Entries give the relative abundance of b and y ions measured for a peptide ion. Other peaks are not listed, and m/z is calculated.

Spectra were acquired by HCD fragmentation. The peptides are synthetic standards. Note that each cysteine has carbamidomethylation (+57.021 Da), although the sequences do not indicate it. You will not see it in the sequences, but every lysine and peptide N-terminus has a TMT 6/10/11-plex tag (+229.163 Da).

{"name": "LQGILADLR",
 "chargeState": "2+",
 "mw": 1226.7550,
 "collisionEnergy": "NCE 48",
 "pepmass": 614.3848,
 "mzs": [175.119, 288.203, 343.254, 403.230, 471.313, 528.334, 641.418, 754.502, 757.457, 940.567],
 "intensities": [43, 100, 17, 1, 11, 22, 11, 4, 1, 3],
 "label": ["y_1", "y_2", "b_1", "y_3", "b_2", "b_3", "b_4", "b_5", "y_7", "b_7"]}

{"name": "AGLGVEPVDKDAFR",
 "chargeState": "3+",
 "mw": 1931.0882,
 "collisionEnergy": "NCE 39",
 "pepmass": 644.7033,
 "mzs": [120.081, 175.119, 301.207, 322.187, 358.229, 393.224, 433.258, 471.313, 490.772, 508.251, 528.334, 588.832, 627.403, 653.354, 702.888, 712.929, 731.399, 756.445, 770.443, 787.941, 805.961, 816.451, 853.498, 865.509, 879.496, 952.567, 980.536, 1067.593, 1079.605, 1176.657, 1305.700],
 "intensities": [9, 56, 25, 6, 23, 100, 79, 23, 8, 5, 65, 82, 47, 8, 4, 4, 13, 63, 54, 3, 12, 17, 2, 16, 17, 3, 5, 14, 3, 15, 5],
 "label": ["F immonium", "y_1", "b_1", "y_2", "b_2", "y_3", "y_5^2+", "b_3", "y_6^2+", "y_4", "b_4", "y_8^2+", "b_5", "y_9^2+", "y_10^2+", "b_10^2+", "y_11^2+", "b_6", "b_11^2+", "y_12^2+", "b_12^2+", "y_13^2+", "b_7", "y_5", "b_13^2+", "b_8", "y_6", "b_9", "y_7", "y_8", "y_9"]}

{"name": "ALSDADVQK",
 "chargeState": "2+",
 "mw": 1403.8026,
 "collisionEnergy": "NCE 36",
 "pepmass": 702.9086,
 "mzs": [301.207, 376.276, 414.291, 501.323, 504.334, 603.403, 616.350, 687.387, 718.430, 789.467, 802.414, 901.483, 904.494, 991.526, 1029.541, 1104.610],
 "intensities": [70, 53, 30, 17, 34, 73, 76, 15, 13, 43, 100, 31, 13, 34, 21, 33],
 "label": ["b_1", "y_1", "b_2", "b_3", "y_2", "y_3", "b_4", "b_5", "y_4", "y_5", "b_6", "b_7", "y_6", "y_7", "b_8", "y_8"]}

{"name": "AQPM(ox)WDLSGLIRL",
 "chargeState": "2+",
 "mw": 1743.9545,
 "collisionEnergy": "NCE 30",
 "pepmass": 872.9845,
 "mzs": [301.207, 429.266, 658.425, 771.509, 886.536, 974.460, 1316.703, 1444.762],
 "intensities": [43, 100, 7, 86, 7, 36, 36, 7],
 "label": ["b_1", "b_2", "y_6", "y_7", "y_8", "b_6", "y_11", "y_12"]}

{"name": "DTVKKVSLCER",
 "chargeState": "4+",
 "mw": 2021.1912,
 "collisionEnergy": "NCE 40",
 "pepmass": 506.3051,
 "mzs": [175.119, 304.162, 345.197, 420.615, 446.245, 451.789, 453.637, 464.192, 482.648, 493.302, 520.343, 526.325, 545.313, 560.008, 560.821, 573.686, 577.276, 616.700, 630.418, 664.308, 739.450, 763.377],
 "intensities": [100, 9, 36, 13, 14, 8, 14, 7, 36, 6, 20, 7, 8, 32, 5, 14, 4, 34, 1, 15, 2, 9],
 "label": ["y_1", "y_2", "b_1", "b_5^3+", "b_2", "b_4^2+", "b_6^3+", "y_3", "b_7^3+", "y_8^3+", "b_8^3+", "y_9^3+", "b_3", "y_10^3+", "y_7^2+", "b_9^3+", "y_4", "b_10^3+", "b_5^2+", "y_5", "y_8^2+", "y_6"]}

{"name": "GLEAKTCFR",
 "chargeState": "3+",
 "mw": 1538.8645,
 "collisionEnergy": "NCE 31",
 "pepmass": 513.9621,
 "mzs": [175.119, 287.192, 322.187, 400.276, 470.765, 479.310, 482.218, 506.284, 529.318, 529.834, 570.805, 583.266, 600.355, 609.849, 627.347, 683.384],
 "intensities": [77, 12, 11, 15, 6, 88, 5, 100, 58, 69, 17, 8, 6, 100, 15, 100],
 "label": ["y_1", "b_1", "y_2", "b_2", "y_5^2+", "b_5^2+", "y_3", "y_6^2+", "b_3", "b_6^2+", "y_7^2+", "y_4", "b_4", "b_7^2+", "y_8^2+", "b_8^2+"]}

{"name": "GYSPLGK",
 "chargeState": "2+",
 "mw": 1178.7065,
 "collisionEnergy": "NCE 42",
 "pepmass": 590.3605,
 "mzs": [287.192, 376.276, 433.297, 450.255, 537.287, 546.381, 634.340, 643.434, 730.466, 747.424, 804.445, 893.529],
 "intensities": [56, 53, 61, 53, 72, 12, 4, 100, 35, 20, 9, 12],
 "label": ["b_1", "y_1", "y_2", "b_2", "b_3", "y_3", "b_4", "y_4", "y_5", "b_5", "b_6", "y_6"]}

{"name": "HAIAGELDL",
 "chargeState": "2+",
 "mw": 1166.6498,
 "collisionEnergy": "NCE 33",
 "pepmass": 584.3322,
 "mzs": [132.102, 247.129, 311.697, 340.208, 360.213, 367.229, 404.729, 438.266, 461.271, 518.785, 551.350, 622.387, 679.409, 808.451, 921.536, 1036.562],
 "intensities": [12, 38, 24, 40, 6, 19, 91, 51, 8, 28, 67, 48, 29, 100, 17, 15],
 "label": ["y_1", "y_2", "b_4^2+", "b_5^2+", "y_3", "b_1", "b_6^2+", "b_2", "b_7^2+", "b_8^2+", "b_3", "b_4", "b_5", "b_6", "b_7", "b_8"]}

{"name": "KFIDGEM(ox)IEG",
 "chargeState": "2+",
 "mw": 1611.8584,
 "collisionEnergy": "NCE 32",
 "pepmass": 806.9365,
 "mzs": [205.082, 318.166, 510.318, 574.839, 587.428, 648.357, 704.899, 734.497, 769.420, 847.581, 962.608, 1019.629, 1148.672, 1295.707],
 "intensities": [2, 3, 7, 100, 9, 76, 13, 5, 12, 3, 9, 3, 10, 3],
 "label": ["y_2", "y_3", "b_5^2+", "b_6^2+", "b_1", "b_7^2+", "b_8^2+", "b_2", "b_9^2+", "b_3", "b_4", "b_5", "b_6", "b_7"]}